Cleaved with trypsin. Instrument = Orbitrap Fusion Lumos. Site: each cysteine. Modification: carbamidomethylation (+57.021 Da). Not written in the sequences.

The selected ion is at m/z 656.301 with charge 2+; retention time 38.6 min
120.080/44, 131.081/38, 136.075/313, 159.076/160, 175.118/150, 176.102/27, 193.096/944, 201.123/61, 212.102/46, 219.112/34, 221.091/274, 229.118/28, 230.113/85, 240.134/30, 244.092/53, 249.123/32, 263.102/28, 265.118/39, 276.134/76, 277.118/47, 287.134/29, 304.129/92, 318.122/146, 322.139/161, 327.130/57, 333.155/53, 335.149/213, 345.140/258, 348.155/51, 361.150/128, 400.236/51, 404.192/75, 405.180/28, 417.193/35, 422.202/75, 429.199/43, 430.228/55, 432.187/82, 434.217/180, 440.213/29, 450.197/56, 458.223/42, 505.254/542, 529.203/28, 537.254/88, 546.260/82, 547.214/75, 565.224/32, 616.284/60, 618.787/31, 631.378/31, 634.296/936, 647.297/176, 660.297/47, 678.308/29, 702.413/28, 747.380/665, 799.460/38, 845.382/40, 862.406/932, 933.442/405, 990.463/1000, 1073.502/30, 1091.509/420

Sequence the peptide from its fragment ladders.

Charge 2+ and m/z 656.301 put the neutral mass of the precursor at 1310.587 Da.

The y series is read from the C-terminus and starts from water plus a proton (19.018):
y1 175.118: +156.100 = R
y2 335.149: +160.031 = C(+57.02)
y3 434.217: +99.068 = V
y4 505.254: +71.037 = A
y5 634.296: +129.042 = E
y6 747.380: +113.084 = L/I
y7 862.406: +115.026 = D
y8 933.442: +71.036 = A
y9 990.463: +57.021 = G
y10 1091.509: +101.046 = T
Subtract the last y ion from the whole peptide (MH+): 220.09 = a gap that may be G + Y (this step gives no order)

b ions: N-terminus first, starting mass one proton (1.007):
b2 221.091: +220.084 = a gap that may be G + Y (this step gives no order)
b3 322.139: +101.048 = T
b? 450.197: +128.058 = a gap that may be Q, or A + G (this step gives no order)
b? 565.224: +115.027 = D
b? 678.308: +113.084 = L/I

Result: <gap 220.084>TGADLEAVCR, incomplete where a mass is shown. L is written for L/I.

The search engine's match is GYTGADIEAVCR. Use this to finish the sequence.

220.084 Da is GY, whose residues add up to 220.085.
Total: 1310.593 Da calculated, 1310.587 Da from the precursor.

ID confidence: near certain
Annotation:
mz,ion
131.081,internal TG-CO
136.075,immonium Y
159.076,internal TG
175.118,y1
193.096,a2
201.123,internal DI-CO
212.102,internal TGA-H2O
221.091,b2
229.118,internal DI
230.113,internal TGA
244.092,internal GAD
265.118,internal YT
304.129,b3-H2O
318.122,y2-NH3
322.139,b3
335.149,y2
345.140,internal TGAD
361.150,b4-H2O
417.193,y3-NH3
422.202,a5
429.199,internal ADIE
432.187,b5-H2O
434.217,y3
450.197,b5
458.223,y8-H2O++
505.254,y4
537.254,y10-H2O++
546.260,y10++
547.214,b6-H2O
565.224,b6
616.284,y5-H2O
618.787,y11-H2O++
634.296,y5
647.297,p-H2O++
660.297,b7-H2O
678.308,b7
747.380,y6
845.382,y7-NH3
862.406,y7
933.442,y8
990.463,y9
1073.502,y10-H2O
1091.509,y10